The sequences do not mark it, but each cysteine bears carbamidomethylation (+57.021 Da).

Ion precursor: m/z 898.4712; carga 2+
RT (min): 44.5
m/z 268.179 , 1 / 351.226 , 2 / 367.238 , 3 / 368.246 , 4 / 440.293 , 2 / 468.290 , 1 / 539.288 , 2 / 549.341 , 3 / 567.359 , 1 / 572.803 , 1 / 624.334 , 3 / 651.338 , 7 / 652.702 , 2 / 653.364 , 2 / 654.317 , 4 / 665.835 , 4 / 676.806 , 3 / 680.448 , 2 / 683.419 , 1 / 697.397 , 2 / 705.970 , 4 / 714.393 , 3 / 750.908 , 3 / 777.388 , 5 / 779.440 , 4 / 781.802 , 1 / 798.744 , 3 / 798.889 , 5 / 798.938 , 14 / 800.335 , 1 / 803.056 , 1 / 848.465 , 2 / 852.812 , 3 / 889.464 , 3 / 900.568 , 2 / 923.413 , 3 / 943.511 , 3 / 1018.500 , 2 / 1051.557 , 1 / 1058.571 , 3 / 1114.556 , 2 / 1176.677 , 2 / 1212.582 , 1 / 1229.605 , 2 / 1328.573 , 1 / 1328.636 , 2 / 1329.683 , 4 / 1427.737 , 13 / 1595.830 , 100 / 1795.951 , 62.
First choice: TVPAVVDGDYKIFESR (40%)
Assigned peaks: 367.238 is int VPAV, 440.293 is a5, 468.290 is b5, 539.288 is int PAVVDG, 549.341 is b6-18, 567.359 is b6, 651.338 is y5, 779.440 is y6, 889.464 is precursor-18^2+, 1114.556 is y9, 1212.582 is y10-17, 1229.605 is y10, 1328.636 is y11, 1427.737 is y12, 1595.830 is y14

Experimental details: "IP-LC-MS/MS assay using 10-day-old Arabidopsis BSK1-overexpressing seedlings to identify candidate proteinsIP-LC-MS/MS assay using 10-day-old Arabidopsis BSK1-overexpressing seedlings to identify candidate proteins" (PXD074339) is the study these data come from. The sample was prepared from Arabidopsis thaliana. Seedling proteins extracted in sucrose/Tris buffer, anti-GFP magnetic bead immunoprecipitation, DTT reduction, iodoacetamide alkylation, trypsin digestion; Easy-nLC 1200 coupled to timsTOF Pro LC-MS/MS. Conditions of this sample: material: seedlings; time: 10 days; extract: anti-GFP immunoprecipitation. Enzyme used for proteolysis: trypsin. Instrument: timsTOF Pro (fragmentation by CID).